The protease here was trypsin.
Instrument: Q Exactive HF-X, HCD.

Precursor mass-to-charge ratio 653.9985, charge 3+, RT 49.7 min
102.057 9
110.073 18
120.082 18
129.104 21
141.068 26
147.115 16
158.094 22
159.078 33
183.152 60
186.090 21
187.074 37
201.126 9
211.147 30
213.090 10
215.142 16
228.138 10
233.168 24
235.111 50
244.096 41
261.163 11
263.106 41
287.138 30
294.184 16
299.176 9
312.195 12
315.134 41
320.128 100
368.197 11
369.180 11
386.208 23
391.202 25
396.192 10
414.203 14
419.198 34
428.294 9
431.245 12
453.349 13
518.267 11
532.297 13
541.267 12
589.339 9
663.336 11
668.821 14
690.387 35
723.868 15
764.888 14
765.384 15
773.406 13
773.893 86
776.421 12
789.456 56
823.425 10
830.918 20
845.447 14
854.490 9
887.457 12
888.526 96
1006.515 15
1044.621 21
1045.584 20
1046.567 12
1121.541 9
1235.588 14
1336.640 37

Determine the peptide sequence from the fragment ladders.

The neutral mass calculated from the precursor m/z 653.9985 and charge 3+ is 1958.974 Da.

The y ions, taken from the C-terminus, build up from water plus a proton (19.018):
y1 147.115: +128.097 = K
y2 294.184: +147.069 = F
y3 431.245: +137.061 = H
y4 532.297: +101.052 = T
y5 663.336: +131.039 = M
y6 776.421: +113.085 = L/I
y8 1006.515: +230.094 = perhaps E + T, or M + V (order unknown)
y9 1121.541: +115.026 = D
y10 1235.588: +114.047 = N
y11 1336.640: +101.052 = T
Step from the final y ion to the whole peptide (MH+): 623.34 = an open gap

b ladder from the N-terminus, baseline proton = 1.007:
b ion 187.074: +186.067 = perhaps W, or A + D, or E + G (order unknown)
b ion 244.096: +57.022 = G
b ion 315.134: +71.038 = A
b ion 414.203: +99.069 = V

Across the two ladders, b 414.203 to the complement of y 1336.640: 210.15 = perhaps L/I + P (order unknown)

What the steps support is {186.067}GAV{210.15}TND{230.094}LMTHFK; they leave the rest open. L is written for L/I.

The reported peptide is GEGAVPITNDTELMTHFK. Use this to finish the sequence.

GE accounts for the 186.067 gap (calc. 186.064).
PI accounts for the 210.15 gap (calc. 210.137).
TE accounts for the 230.094 gap (calc. 230.090).
Total: 1958.941 Da calculated, 1958.974 Da from the precursor.

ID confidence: 99%
Peaks accounted for: 773.893 [y13++]; 315.134 [b4]; 244.096 [b3]; 1336.640 [y11]; 187.074 [b2]; 159.078 [a2]; 287.138 [a4]; 386.208 [a5]; 129.104 [y1-H2O]; 120.082 [imm F]; 110.073 [imm H]; 147.115 [y1]; 294.184 [y2]; 765.384 [y13-NH3++]; 1006.515 [y8]; 1235.588 [y10]; 764.888 [y13-H2O++]; 668.821 [y11++]; 414.203 [b5]; 532.297 [y4]; 887.457 [y16++]; 431.245 [y3]; 312.195 [PIT internal]; 541.267 [PITND internal]; 776.421 [y6]; 663.336 [y5]; 396.192 [b5-H2O]; 228.138 [GAV internal]; 823.425 [y14++]; 102.057 [imm E]; 1121.541 [y9]
Further peaks fit a co-eluting peptide: DFGVVVTNASGLK/2 at m/z 653.86, with 263.106 [b2]; 320.128 [b3]; 419.198 [b4]; 518.267 [b5]; 589.339 [y6]; 690.387 [y7]; 789.456 [y8]; 888.526 [y9]; 1044.621 [y11]